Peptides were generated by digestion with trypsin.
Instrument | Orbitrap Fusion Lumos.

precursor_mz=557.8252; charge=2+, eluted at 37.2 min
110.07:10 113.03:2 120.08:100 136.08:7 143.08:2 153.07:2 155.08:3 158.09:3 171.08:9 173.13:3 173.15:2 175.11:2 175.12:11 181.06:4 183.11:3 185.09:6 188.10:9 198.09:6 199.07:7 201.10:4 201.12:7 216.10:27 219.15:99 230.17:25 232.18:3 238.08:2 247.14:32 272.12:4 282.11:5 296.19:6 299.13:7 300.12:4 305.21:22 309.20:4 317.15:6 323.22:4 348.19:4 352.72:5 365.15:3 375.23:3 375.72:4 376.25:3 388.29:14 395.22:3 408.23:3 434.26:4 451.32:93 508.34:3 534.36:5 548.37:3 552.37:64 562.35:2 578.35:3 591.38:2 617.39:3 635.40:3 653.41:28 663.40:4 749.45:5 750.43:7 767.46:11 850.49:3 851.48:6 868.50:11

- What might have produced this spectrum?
  FVTNTTK(tmtpro)
Confidence in the match: near certain
Not ruled out: none found

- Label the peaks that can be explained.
  451.32 → y1
552.37 → y2
653.41 → y3
767.46 → y4
868.50 → y5
247.14 → b2
348.19 → b3
534.36 → y2-H2O
635.40 → y3-H2O
749.45 → y4-H2O
750.43 → y4-NH3
375.23 → y4-H2O^2
375.72 → y4-NH3^2
850.49 → y5-H2O
851.48 → y5-NH3
219.15 → a2
173.13 → internal-VT-CO
183.11 → internal-VT-H2O
188.10 → internal-TN-CO
198.09 → internal-TN-H2O
201.12 → internal-VT
216.10 → internal-TN
299.13 → internal-TNT-H2O
317.15 → internal-TNT
120.08 → imm F
305.21 → whole tag

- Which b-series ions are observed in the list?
  b2 and b3.

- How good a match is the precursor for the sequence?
  The theoretical value, m/z 557.8250, yields a relative error of +0.3 ppm.

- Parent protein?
  Haloacid dehalogenase-like hydrolase domain-containing protein 2 (Hdhd2, Q3UGR5), residues 44 to 50.

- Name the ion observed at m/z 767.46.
  m/z 767.46 is labelled y4, which refers to the last 4 residues (NTTK), charge 1+.